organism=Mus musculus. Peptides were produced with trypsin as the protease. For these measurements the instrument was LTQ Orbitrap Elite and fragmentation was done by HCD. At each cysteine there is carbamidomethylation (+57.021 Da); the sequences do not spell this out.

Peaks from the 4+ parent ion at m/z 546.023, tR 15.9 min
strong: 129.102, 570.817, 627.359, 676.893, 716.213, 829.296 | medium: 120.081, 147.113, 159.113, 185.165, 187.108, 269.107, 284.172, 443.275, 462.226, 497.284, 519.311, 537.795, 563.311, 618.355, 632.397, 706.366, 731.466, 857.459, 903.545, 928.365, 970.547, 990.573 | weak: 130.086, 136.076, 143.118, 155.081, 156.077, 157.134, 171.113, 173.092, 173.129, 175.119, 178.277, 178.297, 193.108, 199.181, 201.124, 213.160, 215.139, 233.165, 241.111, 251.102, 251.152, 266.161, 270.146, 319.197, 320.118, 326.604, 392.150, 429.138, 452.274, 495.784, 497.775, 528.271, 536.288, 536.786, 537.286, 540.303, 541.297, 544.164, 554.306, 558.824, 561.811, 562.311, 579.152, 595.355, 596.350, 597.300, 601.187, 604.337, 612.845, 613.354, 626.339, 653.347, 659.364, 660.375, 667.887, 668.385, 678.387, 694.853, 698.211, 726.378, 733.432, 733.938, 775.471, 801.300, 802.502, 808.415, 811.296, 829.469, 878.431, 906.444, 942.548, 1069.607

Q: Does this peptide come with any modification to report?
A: No reportable modification.

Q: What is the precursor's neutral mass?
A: The value is 2180.063 Da, the product of (m/z − 1.00728) and 4.

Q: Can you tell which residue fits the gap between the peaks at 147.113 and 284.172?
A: The gap equals 137.059 and corresponds to histidine (H), which has a residue mass of 137.059.

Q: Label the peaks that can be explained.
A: 120.081 immonium F, 129.102 y1-H2O, 130.086 y1-NH3, 147.113 y1, 185.165 int(IV-CO), 213.160 int(IV), 215.139 int(TL), 241.111 a2, 251.152 int(LH), 266.161 y2-H2O, 269.107 b2, 284.172 y2, 429.138 b3, 497.284 y8(2+), 544.164 b4, 561.811 y9-H2O(2+), 562.311 y9-H2O(2+) iso1, 570.817 y9(2+), 595.355 y5, 601.187 b5, 618.355 y10-H2O(2+), 627.359 y10(2+), 667.887 y11-H2O(2+), 668.385 y11-NH3(2+), 676.893 y11(2+), 716.213 b6, 733.432 y12(2+), 733.938 y12(2+) iso1, 801.300 a7, 829.296 b7, 928.365 b8

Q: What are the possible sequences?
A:
1. HMCDGDIVIFNRQPTLHK	99%

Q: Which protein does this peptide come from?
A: DNA-directed RNA polymerase II subunit RPB1 (Polr2a, P08775), residues 449 to 466.

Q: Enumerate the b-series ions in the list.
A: b2, b3, b4, b5, b6, b7 and b8.

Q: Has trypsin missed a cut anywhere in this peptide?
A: Count: 1. Location: after R12.